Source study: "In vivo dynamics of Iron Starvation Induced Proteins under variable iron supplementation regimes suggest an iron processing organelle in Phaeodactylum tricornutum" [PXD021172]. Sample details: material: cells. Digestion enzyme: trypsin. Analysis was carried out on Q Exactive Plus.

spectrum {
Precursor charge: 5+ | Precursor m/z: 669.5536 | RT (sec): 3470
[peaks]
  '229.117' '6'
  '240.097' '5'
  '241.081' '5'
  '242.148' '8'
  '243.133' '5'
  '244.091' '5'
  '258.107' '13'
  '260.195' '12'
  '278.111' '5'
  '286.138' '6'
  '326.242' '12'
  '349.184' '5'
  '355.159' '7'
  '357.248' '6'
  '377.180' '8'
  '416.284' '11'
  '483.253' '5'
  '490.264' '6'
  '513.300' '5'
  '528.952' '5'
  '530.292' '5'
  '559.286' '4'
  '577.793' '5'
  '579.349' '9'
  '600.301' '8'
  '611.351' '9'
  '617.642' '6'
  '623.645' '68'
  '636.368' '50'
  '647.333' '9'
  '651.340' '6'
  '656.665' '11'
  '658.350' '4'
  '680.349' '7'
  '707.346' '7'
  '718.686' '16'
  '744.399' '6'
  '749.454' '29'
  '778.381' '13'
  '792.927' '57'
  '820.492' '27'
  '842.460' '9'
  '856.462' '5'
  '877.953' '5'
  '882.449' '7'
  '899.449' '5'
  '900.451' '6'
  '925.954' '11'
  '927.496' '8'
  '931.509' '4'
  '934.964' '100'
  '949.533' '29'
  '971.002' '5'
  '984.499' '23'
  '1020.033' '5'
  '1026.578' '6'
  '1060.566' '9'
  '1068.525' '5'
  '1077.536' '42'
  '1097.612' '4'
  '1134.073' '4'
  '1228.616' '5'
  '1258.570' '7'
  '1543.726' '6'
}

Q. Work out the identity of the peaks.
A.
260.195: y2 +IK
416.284: y4 +GV
579.349: y5 +Y
636.368: y6 +G
749.454: y7 +I
820.492: y8 +A
949.533: y9 +E
355.159: b4
483.253: b5 +K
611.351: b6 +K
934.964: b19++
623.645: b19+++
984.499: b20++ +V
656.665: b20+++
680.349: b21+++ +A
1077.536: b22++ +D
718.686: b22+++
1134.073: b23++ +I
931.509: y9-H2O
1060.566: y10-NH3
530.292: y10-H2O++
925.954: b19-H2O++
1068.525: b22-H2O++
229.117: DI internal
240.097: QE-H2O internal
242.148: IQ internal
258.107: QE internal
278.111: GYG internal
286.138: DVA internal
377.180: GYGV internal

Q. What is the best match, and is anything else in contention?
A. APADKKPVAFVFHGGSGSDVADIQEAIGYGVIK - 99%